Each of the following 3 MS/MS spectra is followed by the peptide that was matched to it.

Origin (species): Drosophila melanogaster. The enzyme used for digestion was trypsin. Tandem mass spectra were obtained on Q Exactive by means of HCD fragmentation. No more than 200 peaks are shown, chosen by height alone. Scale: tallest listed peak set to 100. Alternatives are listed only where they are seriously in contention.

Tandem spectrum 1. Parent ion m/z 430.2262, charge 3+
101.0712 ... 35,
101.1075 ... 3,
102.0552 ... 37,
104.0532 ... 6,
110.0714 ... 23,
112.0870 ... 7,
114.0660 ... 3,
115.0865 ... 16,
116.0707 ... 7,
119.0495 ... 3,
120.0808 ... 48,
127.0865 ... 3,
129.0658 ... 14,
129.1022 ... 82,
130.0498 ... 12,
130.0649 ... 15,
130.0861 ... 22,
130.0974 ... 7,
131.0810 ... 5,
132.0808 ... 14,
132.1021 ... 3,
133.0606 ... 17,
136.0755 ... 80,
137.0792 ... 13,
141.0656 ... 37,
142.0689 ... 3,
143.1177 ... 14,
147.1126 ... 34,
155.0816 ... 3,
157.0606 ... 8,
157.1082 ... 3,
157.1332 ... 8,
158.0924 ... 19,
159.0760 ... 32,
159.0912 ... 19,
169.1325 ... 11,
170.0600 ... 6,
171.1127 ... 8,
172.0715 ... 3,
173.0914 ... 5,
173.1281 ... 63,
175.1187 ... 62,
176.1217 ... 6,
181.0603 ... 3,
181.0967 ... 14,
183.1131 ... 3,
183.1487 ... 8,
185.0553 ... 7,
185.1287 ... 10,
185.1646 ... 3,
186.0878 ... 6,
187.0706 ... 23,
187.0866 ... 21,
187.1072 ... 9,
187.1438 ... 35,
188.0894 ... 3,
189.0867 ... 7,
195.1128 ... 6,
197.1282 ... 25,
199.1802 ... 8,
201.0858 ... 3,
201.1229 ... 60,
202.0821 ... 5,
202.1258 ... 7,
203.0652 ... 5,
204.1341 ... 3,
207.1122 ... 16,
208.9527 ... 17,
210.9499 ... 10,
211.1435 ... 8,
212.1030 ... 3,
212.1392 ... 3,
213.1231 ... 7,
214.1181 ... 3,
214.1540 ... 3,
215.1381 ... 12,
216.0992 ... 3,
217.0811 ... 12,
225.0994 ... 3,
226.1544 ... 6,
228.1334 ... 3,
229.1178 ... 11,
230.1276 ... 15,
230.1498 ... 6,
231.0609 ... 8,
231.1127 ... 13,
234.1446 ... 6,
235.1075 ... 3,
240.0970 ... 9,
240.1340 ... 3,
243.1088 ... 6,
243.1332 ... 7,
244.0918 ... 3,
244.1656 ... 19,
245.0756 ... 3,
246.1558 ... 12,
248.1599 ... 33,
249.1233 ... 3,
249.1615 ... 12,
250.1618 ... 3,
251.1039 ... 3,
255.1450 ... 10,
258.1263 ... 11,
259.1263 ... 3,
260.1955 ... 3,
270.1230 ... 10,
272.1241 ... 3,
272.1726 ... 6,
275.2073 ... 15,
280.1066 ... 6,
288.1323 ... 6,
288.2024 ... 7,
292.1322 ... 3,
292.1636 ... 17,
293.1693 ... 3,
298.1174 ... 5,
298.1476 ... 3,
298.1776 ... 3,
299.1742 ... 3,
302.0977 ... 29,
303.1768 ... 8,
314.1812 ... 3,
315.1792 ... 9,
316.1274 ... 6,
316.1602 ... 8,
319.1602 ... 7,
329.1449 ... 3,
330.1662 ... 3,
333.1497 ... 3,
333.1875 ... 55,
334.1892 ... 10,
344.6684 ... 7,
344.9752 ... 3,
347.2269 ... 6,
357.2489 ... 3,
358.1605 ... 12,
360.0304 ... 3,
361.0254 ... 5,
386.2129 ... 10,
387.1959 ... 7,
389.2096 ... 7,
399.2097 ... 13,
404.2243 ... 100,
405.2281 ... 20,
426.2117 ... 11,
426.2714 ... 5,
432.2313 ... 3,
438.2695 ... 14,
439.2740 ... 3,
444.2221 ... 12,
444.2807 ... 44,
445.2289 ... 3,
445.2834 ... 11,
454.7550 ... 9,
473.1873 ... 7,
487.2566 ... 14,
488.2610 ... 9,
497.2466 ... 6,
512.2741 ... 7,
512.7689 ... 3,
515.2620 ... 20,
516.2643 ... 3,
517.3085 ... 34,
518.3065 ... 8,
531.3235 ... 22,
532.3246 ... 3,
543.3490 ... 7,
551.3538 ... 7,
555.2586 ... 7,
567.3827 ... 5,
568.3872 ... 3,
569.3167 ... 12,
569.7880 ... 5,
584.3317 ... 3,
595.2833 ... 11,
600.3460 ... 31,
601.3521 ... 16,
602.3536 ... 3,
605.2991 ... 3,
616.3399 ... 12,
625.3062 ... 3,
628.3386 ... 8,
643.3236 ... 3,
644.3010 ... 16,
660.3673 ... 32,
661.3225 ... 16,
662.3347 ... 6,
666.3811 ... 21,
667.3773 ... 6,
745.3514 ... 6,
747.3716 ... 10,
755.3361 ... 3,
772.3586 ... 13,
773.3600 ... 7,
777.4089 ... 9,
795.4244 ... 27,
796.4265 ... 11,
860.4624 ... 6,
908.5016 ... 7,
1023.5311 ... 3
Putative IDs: {"KWEAEQLASAR": "confident"}
Mass error: -0.3 ppm | Protein match: RNA helicase (l(2)37Cb, Q9VIZ3)
Identified fragments: 101.0712 is imm. Q | 101.1075 is a(1) | 102.0552 is imm. E | 112.0870 is imm. R-NH3 | 157.1082 is y(1)-H2O | 158.0924 is b(2)++ | 159.0912 is imm. W | 175.1187 is y(1) | 176.1217 is y(1) 13C | 246.1558 is y(2) | 314.1812 is y(6)-H2O++ | 315.1792 is b(2) | 316.1602 is y(3)-NH3 | 329.1449 is internal AEQ | 333.1875 is y(3) | 334.1892 is y(3) 13C | 386.2129 is y(4)-H2O | 387.1959 is y(4)-NH3 | 404.2243 is y(4) | 405.2281 is y(4) 13C | 426.2117 is b(3)-H2O | 444.2221 is b(3) | 445.2289 is b(3) 13C | 497.2466 is b(4)-H2O | 515.2620 is b(4) | 516.2643 is b(4) 13C | 517.3085 is y(5) | 628.3386 is y(6)-NH3 | 644.3010 is b(5) | 755.3361 is b(6)-NH3 | 772.3586 is b(6) | 773.3600 is b(6) 13C

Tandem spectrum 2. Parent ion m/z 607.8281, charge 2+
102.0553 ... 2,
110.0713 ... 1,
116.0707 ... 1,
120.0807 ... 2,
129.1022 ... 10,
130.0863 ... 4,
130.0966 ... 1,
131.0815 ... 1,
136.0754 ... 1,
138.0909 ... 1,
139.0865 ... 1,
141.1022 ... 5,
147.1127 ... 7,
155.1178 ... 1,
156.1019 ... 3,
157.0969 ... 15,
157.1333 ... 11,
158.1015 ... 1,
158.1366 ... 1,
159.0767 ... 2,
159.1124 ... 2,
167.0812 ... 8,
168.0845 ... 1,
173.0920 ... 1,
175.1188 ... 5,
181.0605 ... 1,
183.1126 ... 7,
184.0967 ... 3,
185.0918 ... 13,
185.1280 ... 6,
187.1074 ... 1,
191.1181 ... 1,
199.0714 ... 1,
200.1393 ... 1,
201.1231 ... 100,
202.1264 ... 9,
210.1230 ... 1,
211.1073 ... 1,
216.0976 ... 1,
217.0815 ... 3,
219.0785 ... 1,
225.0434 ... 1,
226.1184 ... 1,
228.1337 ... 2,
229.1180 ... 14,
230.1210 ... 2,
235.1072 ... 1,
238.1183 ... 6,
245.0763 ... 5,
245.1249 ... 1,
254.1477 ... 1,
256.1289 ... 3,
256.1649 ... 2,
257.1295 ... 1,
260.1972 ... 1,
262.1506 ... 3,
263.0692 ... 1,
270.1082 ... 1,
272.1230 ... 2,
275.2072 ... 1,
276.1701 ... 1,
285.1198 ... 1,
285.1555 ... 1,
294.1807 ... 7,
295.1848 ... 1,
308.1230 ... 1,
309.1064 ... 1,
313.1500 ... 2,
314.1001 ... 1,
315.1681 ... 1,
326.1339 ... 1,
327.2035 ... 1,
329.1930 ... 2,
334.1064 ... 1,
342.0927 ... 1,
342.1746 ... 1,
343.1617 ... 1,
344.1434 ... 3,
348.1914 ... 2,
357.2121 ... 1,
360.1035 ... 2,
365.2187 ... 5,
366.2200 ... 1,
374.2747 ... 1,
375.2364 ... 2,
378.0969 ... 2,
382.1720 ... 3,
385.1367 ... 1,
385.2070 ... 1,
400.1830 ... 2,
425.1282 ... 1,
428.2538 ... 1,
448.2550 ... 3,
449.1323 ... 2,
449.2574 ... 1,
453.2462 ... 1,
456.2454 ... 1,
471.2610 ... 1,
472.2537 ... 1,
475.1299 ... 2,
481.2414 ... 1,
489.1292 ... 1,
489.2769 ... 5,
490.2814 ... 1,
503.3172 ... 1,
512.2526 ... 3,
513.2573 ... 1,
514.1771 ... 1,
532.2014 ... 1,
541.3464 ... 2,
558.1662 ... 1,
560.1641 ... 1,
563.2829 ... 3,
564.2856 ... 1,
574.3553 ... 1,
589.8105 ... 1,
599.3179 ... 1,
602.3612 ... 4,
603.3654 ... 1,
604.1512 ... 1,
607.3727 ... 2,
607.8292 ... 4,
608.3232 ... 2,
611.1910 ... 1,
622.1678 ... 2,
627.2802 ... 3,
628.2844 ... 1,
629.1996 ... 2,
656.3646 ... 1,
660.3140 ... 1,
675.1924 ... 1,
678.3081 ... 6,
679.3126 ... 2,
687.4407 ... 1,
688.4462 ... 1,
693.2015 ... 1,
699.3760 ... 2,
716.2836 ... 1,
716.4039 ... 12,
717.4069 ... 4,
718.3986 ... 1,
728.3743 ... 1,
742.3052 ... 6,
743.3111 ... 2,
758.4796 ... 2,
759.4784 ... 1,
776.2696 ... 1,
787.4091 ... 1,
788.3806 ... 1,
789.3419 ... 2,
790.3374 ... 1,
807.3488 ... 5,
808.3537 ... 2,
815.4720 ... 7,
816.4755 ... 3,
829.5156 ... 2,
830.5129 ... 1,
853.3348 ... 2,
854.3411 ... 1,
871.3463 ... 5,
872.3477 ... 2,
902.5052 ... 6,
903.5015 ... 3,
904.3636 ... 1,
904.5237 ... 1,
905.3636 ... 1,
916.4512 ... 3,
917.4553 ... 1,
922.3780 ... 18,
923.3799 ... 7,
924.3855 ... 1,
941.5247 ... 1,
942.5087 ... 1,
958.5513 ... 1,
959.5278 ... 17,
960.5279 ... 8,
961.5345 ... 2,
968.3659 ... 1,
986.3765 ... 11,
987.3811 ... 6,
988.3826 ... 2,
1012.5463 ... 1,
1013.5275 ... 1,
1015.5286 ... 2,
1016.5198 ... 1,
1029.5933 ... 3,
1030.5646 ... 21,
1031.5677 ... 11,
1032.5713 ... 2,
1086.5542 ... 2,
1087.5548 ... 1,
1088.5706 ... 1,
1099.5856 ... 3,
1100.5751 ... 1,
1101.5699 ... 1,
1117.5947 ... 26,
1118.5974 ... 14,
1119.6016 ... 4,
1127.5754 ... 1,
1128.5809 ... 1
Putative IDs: {"PSAGSVNLNISR": "probable"}
Mass error: +0.1 ppm
Identified fragments: 157.0969 is a(2) | 158.1015 is a(2) 13C | 167.0812 is b(2)-H2O | 168.0845 is b(2)-H2O 13C | 175.1188 is y(1) | 185.0918 is b(2) | 216.0976 is internal SAG | 228.1337 is a(3) | 238.1183 is b(3)-H2O | 245.1249 is y(2)-NH3 | 256.1289 is b(3) | 257.1295 is b(3) 13C | 262.1506 is y(2) | 285.1555 is a(4) | 313.1500 is b(4) | 315.1681 is internal NIS | 327.2035 is internal VNL | 342.1746 is internal NLN | 375.2364 is y(3) | 382.1720 is b(5)-H2O | 400.1830 is b(5) | 472.2537 is y(4)-NH3 | 481.2414 is b(6)-H2O | 489.2769 is y(4) | 490.2814 is y(4) 13C | 599.3179 is p-NH3++ | 602.3612 is y(5) | 603.3654 is y(5) 13C | 607.8292 is p++ | 699.3760 is y(6)-NH3 | 716.4039 is y(6) | 717.4069 is y(6) 13C | 815.4720 is y(7) | 816.4755 is y(7) 13C | 902.5052 is y(8) | 903.5015 is y(8) 13C | 959.5278 is y(9) | 960.5279 is y(9) 13C | 961.5345 is y(9) 13C2 | 1012.5463 is y(10)-H2O | 1013.5275 is y(10)-NH3 | 1030.5646 is y(10) | 1031.5677 is y(10) 13C | 1032.5713 is y(10) 13C2 | 1099.5856 is y(11)-H2O | 1100.5751 is y(11)-NH3 | 1101.5699 is y(11)-NH3 13C | 1117.5947 is y(11) | 1118.5974 is y(11) 13C | 1119.6016 is y(11) 13C2

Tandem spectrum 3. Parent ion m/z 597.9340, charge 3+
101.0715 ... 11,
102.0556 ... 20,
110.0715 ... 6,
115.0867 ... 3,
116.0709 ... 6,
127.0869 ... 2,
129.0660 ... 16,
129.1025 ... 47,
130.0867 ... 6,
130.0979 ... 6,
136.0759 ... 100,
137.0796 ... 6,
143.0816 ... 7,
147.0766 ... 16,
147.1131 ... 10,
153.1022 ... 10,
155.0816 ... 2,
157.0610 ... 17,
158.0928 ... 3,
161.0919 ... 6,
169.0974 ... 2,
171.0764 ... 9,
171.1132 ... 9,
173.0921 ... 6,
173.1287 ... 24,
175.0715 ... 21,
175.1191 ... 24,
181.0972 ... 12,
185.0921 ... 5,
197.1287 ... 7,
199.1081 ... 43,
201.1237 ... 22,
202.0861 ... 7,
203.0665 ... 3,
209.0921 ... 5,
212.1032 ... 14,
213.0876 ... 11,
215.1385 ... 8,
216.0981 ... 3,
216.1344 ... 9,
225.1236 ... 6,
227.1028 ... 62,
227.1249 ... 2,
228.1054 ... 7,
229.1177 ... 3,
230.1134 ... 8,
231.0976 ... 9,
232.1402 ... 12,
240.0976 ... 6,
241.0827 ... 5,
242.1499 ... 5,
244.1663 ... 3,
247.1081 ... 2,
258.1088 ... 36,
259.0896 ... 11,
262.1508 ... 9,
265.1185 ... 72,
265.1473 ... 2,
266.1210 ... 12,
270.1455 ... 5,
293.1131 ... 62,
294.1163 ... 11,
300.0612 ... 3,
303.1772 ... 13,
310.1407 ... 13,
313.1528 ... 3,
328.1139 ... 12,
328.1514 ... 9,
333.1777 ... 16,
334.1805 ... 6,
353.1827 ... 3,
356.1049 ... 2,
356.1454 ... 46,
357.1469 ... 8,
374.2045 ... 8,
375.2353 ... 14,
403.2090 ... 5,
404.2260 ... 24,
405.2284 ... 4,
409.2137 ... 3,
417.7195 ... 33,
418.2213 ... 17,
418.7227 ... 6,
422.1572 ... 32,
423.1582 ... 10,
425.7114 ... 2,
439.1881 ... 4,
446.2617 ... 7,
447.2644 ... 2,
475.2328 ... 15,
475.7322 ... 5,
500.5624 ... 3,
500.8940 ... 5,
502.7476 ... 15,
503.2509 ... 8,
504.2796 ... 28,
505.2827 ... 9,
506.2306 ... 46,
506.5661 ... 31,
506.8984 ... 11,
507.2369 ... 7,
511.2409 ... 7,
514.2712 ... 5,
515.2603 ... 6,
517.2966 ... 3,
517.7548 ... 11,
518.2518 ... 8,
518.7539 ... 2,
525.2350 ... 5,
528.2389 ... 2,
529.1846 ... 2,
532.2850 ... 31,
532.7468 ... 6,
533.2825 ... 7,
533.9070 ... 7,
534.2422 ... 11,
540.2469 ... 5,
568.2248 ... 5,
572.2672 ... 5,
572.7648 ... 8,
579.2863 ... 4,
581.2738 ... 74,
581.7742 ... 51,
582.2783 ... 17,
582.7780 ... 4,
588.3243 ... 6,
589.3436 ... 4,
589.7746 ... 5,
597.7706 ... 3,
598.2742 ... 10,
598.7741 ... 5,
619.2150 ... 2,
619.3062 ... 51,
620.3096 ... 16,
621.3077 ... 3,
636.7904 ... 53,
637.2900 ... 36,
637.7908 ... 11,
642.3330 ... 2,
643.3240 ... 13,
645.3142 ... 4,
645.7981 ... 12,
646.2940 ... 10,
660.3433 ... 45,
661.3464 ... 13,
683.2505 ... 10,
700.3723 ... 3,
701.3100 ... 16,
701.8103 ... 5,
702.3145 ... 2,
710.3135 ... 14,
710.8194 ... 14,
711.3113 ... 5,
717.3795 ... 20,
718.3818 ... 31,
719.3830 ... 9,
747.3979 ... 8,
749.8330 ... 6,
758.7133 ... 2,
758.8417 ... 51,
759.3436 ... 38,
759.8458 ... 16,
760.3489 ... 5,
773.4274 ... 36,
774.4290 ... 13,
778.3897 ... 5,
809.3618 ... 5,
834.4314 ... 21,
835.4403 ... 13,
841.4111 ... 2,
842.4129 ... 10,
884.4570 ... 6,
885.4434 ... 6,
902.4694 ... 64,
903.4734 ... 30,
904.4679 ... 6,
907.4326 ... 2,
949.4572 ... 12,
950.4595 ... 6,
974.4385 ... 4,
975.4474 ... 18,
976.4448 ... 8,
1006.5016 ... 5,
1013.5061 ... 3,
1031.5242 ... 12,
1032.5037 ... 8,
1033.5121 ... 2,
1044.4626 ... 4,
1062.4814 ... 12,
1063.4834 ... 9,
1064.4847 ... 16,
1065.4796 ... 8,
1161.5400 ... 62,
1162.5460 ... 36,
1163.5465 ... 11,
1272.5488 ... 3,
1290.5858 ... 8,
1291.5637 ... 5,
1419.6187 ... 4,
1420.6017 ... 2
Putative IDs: {"SSTPEEPDDSKDELSR": "confident"}
Mass error: -0.3 ppm
Identified fragments: 102.0556 is imm. E | 147.0766 is a(2) | 157.0610 is b(2)-H2O | 158.0928 is y(1)-NH3 | 175.0715 is b(2) | 175.1191 is y(1) | 258.1088 is b(3)-H2O | 262.1508 is y(2) | 310.1407 is internal TPE-H2O | 328.1139 is internal PDD | 328.1514 is internal TPE | 356.1454 is internal PEE | 357.1469 is internal PEE 13C | 374.2045 is y(6)++ | 375.2353 is y(3) | 417.7195 is y(7)++ | 418.2213 is y(7)++ 13C | 418.7227 is y(7)++ 13C2 | 475.2328 is y(8)++ | 475.7322 is y(8)++ 13C | 504.2796 is y(4) | 505.2827 is y(4) 13C | 506.2306 is y(13)+++ | 506.5661 is y(13)+++ 13C | 506.8984 is y(13)+++ 13C2 | 507.2369 is y(13)+++ 13C3 | 532.7468 is y(9)++ | 568.2248 is internal PEEPD | 572.2672 is y(10)-H2O++ | 572.7648 is y(10)-NH3++ | 581.2738 is y(10)++ | 581.7742 is y(10)++ 13C | 582.2783 is y(10)++ 13C2 | 582.7780 is y(10)++ 13C3 | 619.3062 is y(5) | 620.3096 is y(5) 13C | 621.3077 is y(5) 13C2 | 636.7904 is y(11)-H2O++ | 637.2900 is y(11)-H2O++ 13C | 637.7908 is y(11)-H2O++ 13C2 | 645.7981 is y(11)++ | 646.2940 is y(11)++ 13C | 683.2505 is internal PEEPDD | 701.3100 is y(12)-H2O++ | 701.8103 is y(12)-H2O++ 13C | 702.3145 is y(12)-H2O++ 13C2 | 710.3135 is y(12)++ | 710.8194 is y(12)++ 13C | 747.3979 is y(6) | 749.8330 is y(13)-H2O++ | 758.8417 is y(13)++ | 759.3436 is y(13)++ 13C | 759.8458 is y(13)++ 13C2 | 760.3489 is y(13)++ 13C3 | 809.3618 is y(14)++ | 834.4314 is y(7) | 835.4403 is y(7) 13C | 949.4572 is y(8) | 950.4595 is y(8) 13C | 1064.4847 is y(9) | 1065.4796 is y(9) 13C | 1161.5400 is y(10) | 1162.5460 is y(10) 13C | 1163.5465 is y(10) 13C2 | 1290.5858 is y(11) | 1419.6187 is y(12)